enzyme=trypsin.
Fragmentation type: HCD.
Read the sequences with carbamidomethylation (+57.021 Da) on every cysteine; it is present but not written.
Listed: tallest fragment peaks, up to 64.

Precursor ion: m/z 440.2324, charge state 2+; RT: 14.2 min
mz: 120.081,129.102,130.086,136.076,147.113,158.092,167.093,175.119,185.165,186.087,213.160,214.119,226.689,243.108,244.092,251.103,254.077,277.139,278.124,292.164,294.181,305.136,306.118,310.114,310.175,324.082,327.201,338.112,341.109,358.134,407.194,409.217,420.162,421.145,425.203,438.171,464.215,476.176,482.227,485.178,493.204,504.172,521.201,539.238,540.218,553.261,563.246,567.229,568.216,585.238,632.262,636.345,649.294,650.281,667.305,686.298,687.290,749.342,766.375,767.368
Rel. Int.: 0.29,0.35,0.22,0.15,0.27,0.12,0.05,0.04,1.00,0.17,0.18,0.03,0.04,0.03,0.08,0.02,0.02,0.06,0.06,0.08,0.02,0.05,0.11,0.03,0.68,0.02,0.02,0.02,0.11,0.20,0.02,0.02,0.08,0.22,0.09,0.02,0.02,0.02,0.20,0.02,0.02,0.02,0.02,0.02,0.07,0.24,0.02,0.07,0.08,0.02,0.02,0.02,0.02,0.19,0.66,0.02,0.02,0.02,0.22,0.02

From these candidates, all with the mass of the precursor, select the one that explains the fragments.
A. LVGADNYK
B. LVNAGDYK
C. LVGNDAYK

Option B. Matches among the b and y ions: 6 for A, 9 for B and 5 for C.

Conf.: confident
Ion assignments: 129.10 y1-H2O, 130.09 y1-NH3, 136.08 Imm-Y, 147.11 y1, 158.09 internal-NA-CO, 185.17 a2, 186.09 internal-NA, 213.16 b2, 214.12 internal-VN, 243.11 internal-NAG, 244.09 internal-AGD, 292.16 y2-H2O, 310.18 y2, 327.20 b3, 358.13 internal-NAGD, 407.19 y3-H2O, 425.20 y3, 464.22 y4-H2O, 482.23 y4, 553.26 y5, 649.29 y6-H2O, 650.28 y6-NH3, 667.31 y6, 749.34 y7-NH3, 766.38 y7